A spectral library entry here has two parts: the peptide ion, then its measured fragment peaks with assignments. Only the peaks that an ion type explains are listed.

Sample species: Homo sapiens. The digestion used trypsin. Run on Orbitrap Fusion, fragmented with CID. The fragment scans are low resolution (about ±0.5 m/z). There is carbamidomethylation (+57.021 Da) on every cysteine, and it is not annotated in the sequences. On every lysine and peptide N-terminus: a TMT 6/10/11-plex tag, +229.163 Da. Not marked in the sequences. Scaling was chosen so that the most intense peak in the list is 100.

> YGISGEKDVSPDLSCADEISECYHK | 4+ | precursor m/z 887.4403
376.5 30 y1
513.6 33 y2
514.6 7 y2 isotope
563.5 8 b3
676.5 22 y3
748.3 100 b10++
821.3 8 y11++
836.4 24 y4 or b6
921.4 23 y13++
945.0 18 b14-H2O++
954.4 34 b14++
965.3 13 y5
966.7 15 y21+++
1027.5 26 y15++ or y23-H2O+++
1034.2 25 b15++
1052.3 55 y6 or y24+++
1058.2 26 b24+++
1069.7 17 b16++
1070.4 7 y16++
1120.4 27 y17++
1127.5 79 b17++
1165.4 8 y7
1166.4 7 y7 isotope
1177.7 9 y18++
1356.3 12 y19++ or b21++
Estimated probability: 0.99

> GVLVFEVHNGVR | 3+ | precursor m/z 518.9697
291.7 33 y5++
331.3 13 y3
341.4 34 y6++
445.3 56 y4
446.2 12 y4 isotope
479.5 37 y8++
499.3 37 b3
500.3 10 b3 isotope
513.1 56 precursor-H2O+++
555.8 17 b8++
582.2 100 y5
583.4 20 y5 isotope
598.4 91 b4
599.5 19 b4 isotope
613.1 18 b9++
641.3 10 b10++
681.4 30 y6
682.4 9 y6 isotope
874.4 48 b6
875.4 17 b6 isotope
973.6 32 b7
Estimated probability: 0.99